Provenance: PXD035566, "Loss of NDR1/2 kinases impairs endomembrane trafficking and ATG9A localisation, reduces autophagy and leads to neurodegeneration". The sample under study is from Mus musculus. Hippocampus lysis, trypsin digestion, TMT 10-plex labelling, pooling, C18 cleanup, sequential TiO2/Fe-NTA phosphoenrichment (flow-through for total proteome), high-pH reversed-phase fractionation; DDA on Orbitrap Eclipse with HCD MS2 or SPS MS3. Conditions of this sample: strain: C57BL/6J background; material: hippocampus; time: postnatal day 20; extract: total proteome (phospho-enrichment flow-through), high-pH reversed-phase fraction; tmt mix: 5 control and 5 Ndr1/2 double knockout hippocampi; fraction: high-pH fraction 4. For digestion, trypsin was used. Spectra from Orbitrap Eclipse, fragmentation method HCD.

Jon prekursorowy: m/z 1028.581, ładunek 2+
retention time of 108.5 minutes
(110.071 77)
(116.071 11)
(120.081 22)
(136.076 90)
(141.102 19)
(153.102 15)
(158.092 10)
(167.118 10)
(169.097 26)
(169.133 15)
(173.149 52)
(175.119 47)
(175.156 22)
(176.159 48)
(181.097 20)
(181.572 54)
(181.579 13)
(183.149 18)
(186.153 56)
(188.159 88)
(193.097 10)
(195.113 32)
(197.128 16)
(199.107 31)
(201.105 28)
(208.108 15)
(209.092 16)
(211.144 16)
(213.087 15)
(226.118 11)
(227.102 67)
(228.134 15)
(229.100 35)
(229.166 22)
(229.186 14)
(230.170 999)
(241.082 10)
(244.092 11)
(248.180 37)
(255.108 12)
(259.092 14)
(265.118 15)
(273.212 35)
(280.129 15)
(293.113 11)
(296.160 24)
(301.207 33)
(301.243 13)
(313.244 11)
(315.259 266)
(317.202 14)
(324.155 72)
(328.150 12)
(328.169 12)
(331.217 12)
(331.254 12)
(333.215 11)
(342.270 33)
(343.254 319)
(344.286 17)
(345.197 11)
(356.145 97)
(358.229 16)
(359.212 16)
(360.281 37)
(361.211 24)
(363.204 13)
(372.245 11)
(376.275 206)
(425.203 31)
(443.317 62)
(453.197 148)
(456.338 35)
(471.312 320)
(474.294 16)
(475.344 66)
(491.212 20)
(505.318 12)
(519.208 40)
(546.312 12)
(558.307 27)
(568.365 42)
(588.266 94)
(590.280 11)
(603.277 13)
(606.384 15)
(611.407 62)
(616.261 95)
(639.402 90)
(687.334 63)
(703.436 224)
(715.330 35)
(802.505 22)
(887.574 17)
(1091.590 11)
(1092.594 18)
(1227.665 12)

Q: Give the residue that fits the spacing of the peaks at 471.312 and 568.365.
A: Spacing 97.053 -> proline (P), residue mass 97.053.

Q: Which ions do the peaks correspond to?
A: 230.17 cleaved tag | 471.31 b2+ | 343.25 b1+ | 315.26 a1+ | 703.44 y4+ | 376.28 y1+ | 453.20 PPEE internal | 356.15 PEE internal | 616.26 PPEEY internal | 639.40 b4+ | 136.08 immonium Y | 324.16 PPE internal | 475.34 y2+ | 443.32 a2+ | 611.41 a4+ | 568.37 b3+ | 519.21 PEEY internal | 715.33 PPEEYV internal | 802.51 y5+ | 606.38 y3+ | 363.20 PAPP internal | 328.17 VPM internal | 1091.59 b8+

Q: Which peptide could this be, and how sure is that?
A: (tmt)-IQPAPPEEYVPMVK(tmt)
Assignment confidence: confident

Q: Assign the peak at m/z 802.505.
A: For m/z 802.505, the assignment is y5+: the last 5 residues (VPMVK), charge 1+.

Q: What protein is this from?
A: Focal adhesion kinase 1 (Ptk2, P34152), residues 942 to 955.